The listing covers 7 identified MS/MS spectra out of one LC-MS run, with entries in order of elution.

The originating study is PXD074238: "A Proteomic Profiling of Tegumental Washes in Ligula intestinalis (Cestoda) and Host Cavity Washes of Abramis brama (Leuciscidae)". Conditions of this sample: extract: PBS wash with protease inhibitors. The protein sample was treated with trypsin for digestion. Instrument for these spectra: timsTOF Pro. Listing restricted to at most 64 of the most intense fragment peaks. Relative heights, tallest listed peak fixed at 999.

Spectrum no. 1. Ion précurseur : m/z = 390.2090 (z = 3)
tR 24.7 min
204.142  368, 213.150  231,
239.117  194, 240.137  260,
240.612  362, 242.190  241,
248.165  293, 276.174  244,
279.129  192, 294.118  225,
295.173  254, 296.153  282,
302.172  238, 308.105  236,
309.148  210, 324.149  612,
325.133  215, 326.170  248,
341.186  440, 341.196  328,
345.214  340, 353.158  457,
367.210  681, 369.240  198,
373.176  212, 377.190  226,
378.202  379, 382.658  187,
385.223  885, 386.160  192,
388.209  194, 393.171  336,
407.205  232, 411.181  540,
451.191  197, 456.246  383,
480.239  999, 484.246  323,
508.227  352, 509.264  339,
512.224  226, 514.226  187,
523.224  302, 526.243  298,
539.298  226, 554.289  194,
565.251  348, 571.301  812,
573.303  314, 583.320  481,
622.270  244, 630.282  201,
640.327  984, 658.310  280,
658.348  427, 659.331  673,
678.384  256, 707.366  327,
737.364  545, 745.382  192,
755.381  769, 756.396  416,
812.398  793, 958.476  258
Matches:
* VLGSGPSWHTK: confident, 98%
Formula: C53H81N15O15 | Mass error: +1.3 ppm | Neutral mass: 1167.605 Da
Interpreted peaks:
242.19,a3
248.17,y2
367.21,y3-H2O
378.20,y6++
385.22,y3
393.17,int SWH-H2O
411.18,int SWH
571.30,y4
640.33,y5-H2O
658.35,y5
737.36,y6-H2O
755.38,y6
812.40,y7

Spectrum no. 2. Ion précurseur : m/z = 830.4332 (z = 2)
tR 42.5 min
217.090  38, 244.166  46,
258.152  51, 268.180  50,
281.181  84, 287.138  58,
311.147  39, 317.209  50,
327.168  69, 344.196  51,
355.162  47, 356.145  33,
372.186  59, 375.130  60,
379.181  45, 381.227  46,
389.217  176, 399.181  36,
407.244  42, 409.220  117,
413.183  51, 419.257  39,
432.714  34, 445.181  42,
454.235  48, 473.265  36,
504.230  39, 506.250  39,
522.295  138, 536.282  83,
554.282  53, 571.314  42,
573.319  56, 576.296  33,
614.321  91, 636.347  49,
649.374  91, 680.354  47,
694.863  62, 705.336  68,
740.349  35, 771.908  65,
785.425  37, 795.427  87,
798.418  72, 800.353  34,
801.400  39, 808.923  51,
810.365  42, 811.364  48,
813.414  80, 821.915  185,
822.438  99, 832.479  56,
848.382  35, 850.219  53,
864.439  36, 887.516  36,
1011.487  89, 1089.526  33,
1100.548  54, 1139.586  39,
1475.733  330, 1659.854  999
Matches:
* AISHLNNNFLFNQK: confident, 99%
Formula: C75H114N22O21 | Mass error: -0.6 ppm | Neutral mass: 1658.852 Da
Interpreted peaks:
244.17,a3
372.19,y3-NH3
381.23,a4
389.22,y3
409.22,b4
432.71,b8++
506.25,b9++
522.30,b5
536.28,y4
554.28,b10-NH3++
636.35,b6
649.37,y5
694.86,y11++
821.92,prec-NH3++
864.44,b8
1011.49,b9
1475.73,y12
1659.85,prec

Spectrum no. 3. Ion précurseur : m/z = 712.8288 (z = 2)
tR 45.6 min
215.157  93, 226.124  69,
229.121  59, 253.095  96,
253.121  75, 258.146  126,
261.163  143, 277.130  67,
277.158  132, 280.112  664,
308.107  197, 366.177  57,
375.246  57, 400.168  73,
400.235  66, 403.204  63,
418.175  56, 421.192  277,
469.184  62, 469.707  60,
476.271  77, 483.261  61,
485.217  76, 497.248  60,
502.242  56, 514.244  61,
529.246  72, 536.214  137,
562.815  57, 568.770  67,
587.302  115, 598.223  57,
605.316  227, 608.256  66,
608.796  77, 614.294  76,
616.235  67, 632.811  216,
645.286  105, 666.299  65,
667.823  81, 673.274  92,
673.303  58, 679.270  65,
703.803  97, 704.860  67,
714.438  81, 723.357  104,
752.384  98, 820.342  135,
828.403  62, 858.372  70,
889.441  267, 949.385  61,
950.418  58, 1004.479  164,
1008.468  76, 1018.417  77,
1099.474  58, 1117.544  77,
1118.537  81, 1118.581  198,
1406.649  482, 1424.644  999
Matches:
* C(+57.02)FLDHFESLEK: confident, 99%
Formula: C64H93N15O20S | Mass error: -0.8 ppm | Neutral mass: 1423.643 Da
Interpreted peaks:
258.15,y2-H2O
280.11,a2
308.11,b2
366.18,int LDH
421.19,b3
476.27,y4
536.21,b4
587.30,y5-H2O
605.32,y5
632.81,y10++
673.27,b5
752.38,y6
820.34,b6
889.44,y7
949.39,b7
1004.48,y8
1018.42,b8-H2O
1117.54,y9
1424.64,prec

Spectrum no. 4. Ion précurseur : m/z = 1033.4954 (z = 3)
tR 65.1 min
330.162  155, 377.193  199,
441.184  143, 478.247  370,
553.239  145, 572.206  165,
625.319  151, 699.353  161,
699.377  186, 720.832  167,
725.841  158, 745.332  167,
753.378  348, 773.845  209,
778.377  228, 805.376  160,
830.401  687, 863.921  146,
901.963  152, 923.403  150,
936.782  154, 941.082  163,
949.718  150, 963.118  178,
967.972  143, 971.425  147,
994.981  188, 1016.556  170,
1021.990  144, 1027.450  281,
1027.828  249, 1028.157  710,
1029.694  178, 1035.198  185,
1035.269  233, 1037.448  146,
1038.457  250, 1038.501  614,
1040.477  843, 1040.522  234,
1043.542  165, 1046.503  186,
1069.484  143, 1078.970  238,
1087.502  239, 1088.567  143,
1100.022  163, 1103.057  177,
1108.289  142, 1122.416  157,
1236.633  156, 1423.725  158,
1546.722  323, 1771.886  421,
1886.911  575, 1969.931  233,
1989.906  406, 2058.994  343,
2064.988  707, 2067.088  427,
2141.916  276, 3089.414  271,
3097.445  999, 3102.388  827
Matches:
* KQVEVDGQQC(+57.02)MLEILDTAGTEQFTAMR: fairly confident, 90%
Formula: C129H212N36O46S3 | Mass error: +4.0 ppm | Neutral mass: 3097.464 Da
Interpreted peaks:
377.19,y3
478.25,y4
625.32,y5
699.38,b6
720.83,y13++
753.38,y6
1027.83,prec-NH3+++
1028.16,prec-NH3+++ iso1
1040.48,y9
1100.02,b20-H2O++
1771.89,b15
1886.91,b16
1969.93,b17-H2O
2058.99,b18

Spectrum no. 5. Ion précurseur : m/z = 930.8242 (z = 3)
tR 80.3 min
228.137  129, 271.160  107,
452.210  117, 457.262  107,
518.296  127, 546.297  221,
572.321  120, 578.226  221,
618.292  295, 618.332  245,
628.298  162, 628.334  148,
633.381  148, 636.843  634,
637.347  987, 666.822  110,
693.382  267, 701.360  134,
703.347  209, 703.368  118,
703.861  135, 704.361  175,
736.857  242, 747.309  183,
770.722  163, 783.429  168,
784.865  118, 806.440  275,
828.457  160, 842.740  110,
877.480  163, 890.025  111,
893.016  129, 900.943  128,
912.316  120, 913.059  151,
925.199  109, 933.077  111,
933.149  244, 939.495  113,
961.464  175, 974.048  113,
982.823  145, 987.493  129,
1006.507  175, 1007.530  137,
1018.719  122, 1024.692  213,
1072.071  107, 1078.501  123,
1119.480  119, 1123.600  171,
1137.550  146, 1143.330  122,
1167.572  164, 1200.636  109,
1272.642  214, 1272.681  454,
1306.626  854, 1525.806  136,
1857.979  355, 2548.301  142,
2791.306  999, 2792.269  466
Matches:
* SPTLFIFAENDAVIPLDQVTTLETR: fairly confident, 90%
Formula: C126H200N30O41 | Mass error: +0.7 ppm | Neutral mass: 2789.451 Da
Interpreted peaks:
518.30,y4
546.30,b5
628.33,y11-NH3++
636.84,y11++
637.35,y11++ iso1
693.38,y12++
703.37,y6-NH3
806.44,b7
877.48,b8
1006.51,b9
1272.68,y11
1306.63,b12

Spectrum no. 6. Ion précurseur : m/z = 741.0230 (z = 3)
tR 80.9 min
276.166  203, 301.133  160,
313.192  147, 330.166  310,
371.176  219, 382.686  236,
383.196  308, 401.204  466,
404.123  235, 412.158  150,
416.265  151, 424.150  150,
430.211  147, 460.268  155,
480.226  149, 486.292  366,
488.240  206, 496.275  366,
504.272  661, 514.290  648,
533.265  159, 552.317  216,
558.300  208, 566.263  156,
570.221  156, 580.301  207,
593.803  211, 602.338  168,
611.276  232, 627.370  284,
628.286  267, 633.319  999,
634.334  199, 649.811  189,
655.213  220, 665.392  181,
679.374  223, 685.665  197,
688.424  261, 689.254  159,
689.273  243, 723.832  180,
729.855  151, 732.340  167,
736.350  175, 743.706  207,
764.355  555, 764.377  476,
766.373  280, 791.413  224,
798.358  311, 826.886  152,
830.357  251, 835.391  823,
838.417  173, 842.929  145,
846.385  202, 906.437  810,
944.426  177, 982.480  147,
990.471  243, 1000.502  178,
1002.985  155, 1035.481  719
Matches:
* LASEILMQNWEAAMEDLTR: confident, 99%
Formula: C95H153N25O32S2 | Mass error: -3.7 ppm | Neutral mass: 2220.047 Da
Interpreted peaks:
276.17,y2
330.17,int SEI
382.69,y6++
383.20,b4-H2O
401.20,b4
486.29,a5
496.28,b5-H2O
504.27,y4
514.29,b5
611.28,y10++
627.37,b6
633.32,y5
723.83,y12-NH3++
732.34,y12++
764.36,y6
835.39,y7
906.44,y8
1000.50,b9
1035.48,y9

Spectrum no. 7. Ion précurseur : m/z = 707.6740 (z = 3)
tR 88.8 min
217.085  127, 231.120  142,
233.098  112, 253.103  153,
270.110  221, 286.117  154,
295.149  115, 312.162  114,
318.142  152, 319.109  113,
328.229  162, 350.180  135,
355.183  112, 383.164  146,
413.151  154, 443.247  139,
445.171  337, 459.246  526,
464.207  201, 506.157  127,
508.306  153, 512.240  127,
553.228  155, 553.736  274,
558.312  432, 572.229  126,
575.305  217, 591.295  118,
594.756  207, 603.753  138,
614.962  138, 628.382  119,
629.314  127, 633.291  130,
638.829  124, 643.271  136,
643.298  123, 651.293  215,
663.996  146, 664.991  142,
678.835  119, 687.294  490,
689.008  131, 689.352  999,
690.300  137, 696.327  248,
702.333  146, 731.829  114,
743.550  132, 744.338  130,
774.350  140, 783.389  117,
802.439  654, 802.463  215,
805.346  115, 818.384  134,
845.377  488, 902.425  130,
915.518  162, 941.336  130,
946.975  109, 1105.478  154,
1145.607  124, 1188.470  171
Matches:
* MPSELETAMESLIMVFHR: fairly confident, 90%
Formula: C92H149N23O28S3 | Mass error: -4.8 ppm | Neutral mass: 2120.000 Da
Interpreted peaks:
295.15,y2-NH3
443.25,int ESLI
445.17,b4
459.25,y3
558.31,y4
664.00,y17+++
687.29,b6
689.35,y5
802.44,y6
915.52,y7
946.98,y16++
1188.47,b11-H2O